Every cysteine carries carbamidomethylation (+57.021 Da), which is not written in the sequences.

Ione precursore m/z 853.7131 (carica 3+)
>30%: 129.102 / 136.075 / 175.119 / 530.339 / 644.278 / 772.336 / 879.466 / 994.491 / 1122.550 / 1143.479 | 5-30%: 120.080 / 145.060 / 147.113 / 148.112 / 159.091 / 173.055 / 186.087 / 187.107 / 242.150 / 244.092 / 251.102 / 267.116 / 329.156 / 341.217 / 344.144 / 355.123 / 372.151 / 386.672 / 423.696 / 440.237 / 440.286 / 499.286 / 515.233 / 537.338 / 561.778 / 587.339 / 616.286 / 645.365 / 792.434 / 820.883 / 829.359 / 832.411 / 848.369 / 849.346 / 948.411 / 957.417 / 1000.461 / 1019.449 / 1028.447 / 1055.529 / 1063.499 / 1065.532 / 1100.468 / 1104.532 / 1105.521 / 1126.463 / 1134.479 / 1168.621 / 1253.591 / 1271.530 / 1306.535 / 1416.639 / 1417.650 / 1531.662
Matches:
- [Carbamyl]-ERWEQGQADYMGADSFDNIKR - high, 99%
Chemical formula: C108H159N33O38S
Monoisotopic mass: 2558.1244 Da
Mass error: -2.7 ppm
Share of listed intensity explained: 70%
Protein match: Glycogenin-1 (GYG1, P46976)
Protein positions: 323-343
Taxon: Homo sapiens
Measured neutral mass: 2558.117 Da
Marked peaks: imm F at 120.080 | imm Y at 136.075 | a1 at 145.060 | imm W at 159.091 | b1 at 173.055 | y1 at 175.119 | int. QG at 186.087 | int. GAD at 244.092 | b2 at 329.156 | int. GQAD at 372.151 | b5++ at 386.672 | y7++ at 440.237 | b3 at 515.233 | y4 at 530.339 | y10++ at 561.778 | a4 at 616.286 | b4 at 644.278 | y5 at 645.365 | b5 at 772.336 | y6 at 792.434 | b6 at 829.359 | y7 at 879.466 | b7 at 957.417 | y8 at 994.491 | a8 at 1000.461 | b8 at 1028.447 | y9 at 1065.532 | y10-H2O at 1104.532 | y10-NH3 at 1105.521 | y10 at 1122.550 | b9 at 1143.479 | y11 at 1253.591 | b10 at 1306.535

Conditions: The biological source of the sample is Homo sapiens. The sample: clinical group: histologically normal; time: fetal; material: testis; extract: basic reversed-phase peptide fractionation; method: basic reversed-phase fractionation, LTQ Orbitrap Elite; fraction: 26. The protease used was trypsin. Which fragmentation method? HCD.